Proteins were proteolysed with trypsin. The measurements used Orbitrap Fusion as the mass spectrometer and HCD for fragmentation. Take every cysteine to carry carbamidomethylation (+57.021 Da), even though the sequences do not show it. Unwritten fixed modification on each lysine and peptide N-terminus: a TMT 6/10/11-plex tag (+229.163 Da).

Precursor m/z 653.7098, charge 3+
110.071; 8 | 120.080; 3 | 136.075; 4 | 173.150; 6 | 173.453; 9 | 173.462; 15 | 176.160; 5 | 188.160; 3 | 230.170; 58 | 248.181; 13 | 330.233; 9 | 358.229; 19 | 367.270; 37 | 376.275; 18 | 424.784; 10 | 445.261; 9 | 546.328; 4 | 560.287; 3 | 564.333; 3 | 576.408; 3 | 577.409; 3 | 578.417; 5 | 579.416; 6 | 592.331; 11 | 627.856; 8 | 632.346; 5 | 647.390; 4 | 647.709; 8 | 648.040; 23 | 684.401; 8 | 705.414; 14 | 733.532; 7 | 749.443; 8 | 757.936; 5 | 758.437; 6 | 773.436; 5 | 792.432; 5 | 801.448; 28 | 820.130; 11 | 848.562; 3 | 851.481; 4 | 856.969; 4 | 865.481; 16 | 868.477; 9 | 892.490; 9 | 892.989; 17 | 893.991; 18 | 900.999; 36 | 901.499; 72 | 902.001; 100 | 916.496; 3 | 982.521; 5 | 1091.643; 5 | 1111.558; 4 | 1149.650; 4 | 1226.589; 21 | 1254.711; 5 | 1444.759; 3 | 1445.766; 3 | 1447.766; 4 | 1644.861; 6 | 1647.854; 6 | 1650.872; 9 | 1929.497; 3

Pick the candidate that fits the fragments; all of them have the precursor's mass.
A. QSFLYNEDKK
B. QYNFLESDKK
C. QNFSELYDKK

A, i.e. QSFLYNEDKK.

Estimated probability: 99%
Annotation: 120.080: imm F | 136.075: imm Y | 230.170: whole tag | 330.233: a_1 | 358.229: b_1 | 367.270: y_2^2 | 376.275: y_1 | 424.784: y_3^2 | 445.261: b_2 | 546.328: y_5^2 | 564.333: a_3 | 592.331: b_3 | 627.856: y_6^2 | 647.709: prec-H2O^3 | 648.040: prec-NH3^3 | 684.401: y_7^2 | 705.414: b_4 | 733.532: y_2 | 757.936: y_8^2 | 758.437: y_8^2 isotope | 792.432: b_9^2 | 801.448: y_9^2 | 848.562: y_3 | 868.477: b_5 | 982.521: b_6 | 1091.643: y_5 | 1111.558: b_7 | 1226.589: b_8 | 1254.711: y_6